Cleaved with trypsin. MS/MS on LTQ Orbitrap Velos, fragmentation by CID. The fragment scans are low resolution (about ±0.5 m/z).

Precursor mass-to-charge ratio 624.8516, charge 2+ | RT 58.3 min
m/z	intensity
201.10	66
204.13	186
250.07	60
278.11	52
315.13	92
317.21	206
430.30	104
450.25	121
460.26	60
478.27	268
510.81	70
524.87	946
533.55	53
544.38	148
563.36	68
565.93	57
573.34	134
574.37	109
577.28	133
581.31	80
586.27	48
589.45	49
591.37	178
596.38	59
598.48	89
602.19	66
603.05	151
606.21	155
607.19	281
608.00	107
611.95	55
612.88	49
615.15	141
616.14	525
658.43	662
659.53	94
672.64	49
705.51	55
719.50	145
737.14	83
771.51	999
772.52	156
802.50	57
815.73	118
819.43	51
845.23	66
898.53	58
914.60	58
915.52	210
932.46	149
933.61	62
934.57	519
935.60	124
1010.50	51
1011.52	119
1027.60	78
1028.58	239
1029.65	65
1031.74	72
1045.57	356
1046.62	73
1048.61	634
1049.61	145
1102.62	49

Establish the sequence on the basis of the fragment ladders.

The precursor is at m/z 624.8516, its charge is 2+, and its neutral mass is 1247.689 Da.

The y ions, taken from the C-terminus, build up from water plus a proton (19.018):
y2 204.13: +185.11 = a gap (could be A + N, or G + K/Q, in either order)
y3 317.21: +113.08 = L/I
y4 430.30: +113.09 = L/I
y5 544.38: +114.08 = N
y6 658.43: +114.05 = N
y7 771.51: +113.08 = L/I
y8 934.57: +163.06 = Y
y9 1048.61: +114.04 = N
Last y ion to MH+: 200.09 = a gap (could be A + E, or L/I + S, or T + V, in either order)

Here is the b series, read from the N-terminus and starting from a proton (1.007):
b2 201.10: +200.09 = a gap (could be A + E, or L/I + S, or T + V, in either order)
b3 315.13: +114.03 = N
b4 478.27: +163.14 = Y
b5 591.37: +113.10 = L/I
b6 705.51: +114.14 = N
b7 819.43: +113.92 = N
b8 932.46: +113.03 = L/I
b9 1045.57: +113.11 = L/I
b10 1102.62: +57.05 = G
Spacing between the final b ion and MH+ minus water: 128.07 = K/Q

What the steps support is <gap 200.09>NYLNNLLG(K/Q); they leave the rest open. L is written for L/I.

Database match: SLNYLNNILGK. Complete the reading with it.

Gap 200.09 -> SL (200.116)
The peptide's calculated mass is 1247.687 Da.

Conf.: 99%
Matched peaks:
m/z 204.13: y2
m/z 317.21: y3
m/z 430.30: y4
m/z 544.38: y5
m/z 658.43: y6
m/z 771.51: y7
m/z 934.57: y8
m/z 1048.61: y9
m/z 524.87: y9^2
m/z 581.31: y10^2
m/z 201.10: b2
m/z 315.13: b3
m/z 478.27: b4
m/z 591.37: b5
m/z 705.51: b6
m/z 819.43: b7
m/z 932.46: b8
m/z 1045.57: b9
m/z 1102.62: b10
m/z 460.26: b4-H2O
m/z 573.34: b5-H2O
m/z 802.50: b7-NH3
m/z 914.60: b8-H2O
m/z 915.52: b8-NH3
m/z 1027.60: b9-H2O
m/z 1028.58: b9-NH3
m/z 450.25: a4
m/z 563.36: a5
m/z 616.14: precursor-H2O^2
m/z 659.53: y6 13C
m/z 772.52: y7 13C
m/z 933.61: b8 13C
m/z 935.60: y8 13C
m/z 1029.65: b9-NH3 13C
m/z 1046.62: b9 13C
m/z 1049.61: y9 13C